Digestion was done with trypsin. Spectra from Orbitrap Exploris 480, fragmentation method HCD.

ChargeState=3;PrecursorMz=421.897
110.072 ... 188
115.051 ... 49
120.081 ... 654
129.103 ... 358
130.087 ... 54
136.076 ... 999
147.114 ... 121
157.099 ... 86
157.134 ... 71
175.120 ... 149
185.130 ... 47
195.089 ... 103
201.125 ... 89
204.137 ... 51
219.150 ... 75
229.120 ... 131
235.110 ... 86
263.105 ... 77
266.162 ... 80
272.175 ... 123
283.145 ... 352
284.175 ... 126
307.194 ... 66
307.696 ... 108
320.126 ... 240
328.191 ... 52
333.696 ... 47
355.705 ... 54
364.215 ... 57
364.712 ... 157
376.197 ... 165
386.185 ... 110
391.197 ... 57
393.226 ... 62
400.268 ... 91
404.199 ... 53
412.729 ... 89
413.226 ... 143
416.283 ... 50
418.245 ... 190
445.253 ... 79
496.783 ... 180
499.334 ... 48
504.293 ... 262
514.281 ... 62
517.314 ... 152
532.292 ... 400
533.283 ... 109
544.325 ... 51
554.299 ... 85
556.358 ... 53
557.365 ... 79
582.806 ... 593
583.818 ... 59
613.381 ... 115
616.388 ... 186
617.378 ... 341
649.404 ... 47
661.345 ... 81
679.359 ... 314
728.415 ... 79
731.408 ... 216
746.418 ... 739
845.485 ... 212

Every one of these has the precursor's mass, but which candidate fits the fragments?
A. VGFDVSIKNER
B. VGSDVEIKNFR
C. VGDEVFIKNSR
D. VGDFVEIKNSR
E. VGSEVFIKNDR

Option D: VGDFVEIKNSR.

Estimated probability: 99%
Explained peaks: 746.418 y_6, 120.081 F immonium, 582.806 y_10^2, 129.103 a_2, 617.378 y_5, 504.293 y_4, 320.126 int GDF, 845.485 y_7, 496.783 y_8^2, 376.197 y_3, 364.712 y_6-H2O^2, 175.120 y_1, 157.099 b_2, 554.299 y_9^2, 728.415 y_6-H2O